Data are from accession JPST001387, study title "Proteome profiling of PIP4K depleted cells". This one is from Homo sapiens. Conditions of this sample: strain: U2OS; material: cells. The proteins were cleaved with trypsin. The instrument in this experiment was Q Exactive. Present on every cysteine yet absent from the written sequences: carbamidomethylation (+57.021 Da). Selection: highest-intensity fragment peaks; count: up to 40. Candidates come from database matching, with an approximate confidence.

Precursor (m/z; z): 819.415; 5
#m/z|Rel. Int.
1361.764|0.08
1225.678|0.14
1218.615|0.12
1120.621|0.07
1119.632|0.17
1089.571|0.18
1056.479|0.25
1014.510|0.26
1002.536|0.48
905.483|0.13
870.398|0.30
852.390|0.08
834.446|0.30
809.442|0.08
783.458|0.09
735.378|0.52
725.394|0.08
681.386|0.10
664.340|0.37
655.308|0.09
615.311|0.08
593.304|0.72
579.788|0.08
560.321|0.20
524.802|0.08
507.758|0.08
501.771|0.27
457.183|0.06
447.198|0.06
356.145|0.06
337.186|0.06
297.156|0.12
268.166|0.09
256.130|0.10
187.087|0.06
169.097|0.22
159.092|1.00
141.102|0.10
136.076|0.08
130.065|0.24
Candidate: LPEEWSQWLGGSSWPGYVRPLPPAAIESPAVAAPAYSR
Conf.: 0.90
Formula: C191H278N48O53
Share of listed intensity explained: 74%
Protein: Heat shock protein beta-1 (HSPB1, P04792)
Location: 38-75
Precursor neutral mass: 4092.039 Da
Annotation: 136.076: imm. Y, 141.102: int(PA-CO), 159.092: imm. W, 169.097: int(PA), 256.130: int(SPA), 268.166: int(PAV), 297.156: y5++, 337.186: int(PPAA), 356.145: int(PEE), 501.771: y10++, 593.304: y5+, 655.308: b5+, 664.340: y6+, 735.378: y7+, 834.446: y8+, 852.390: b7-H2O+, 870.398: b7+, 905.483: y9+, 1002.536: y10+, 1056.479: b8+, 1089.571: y11+, 1218.615: y12+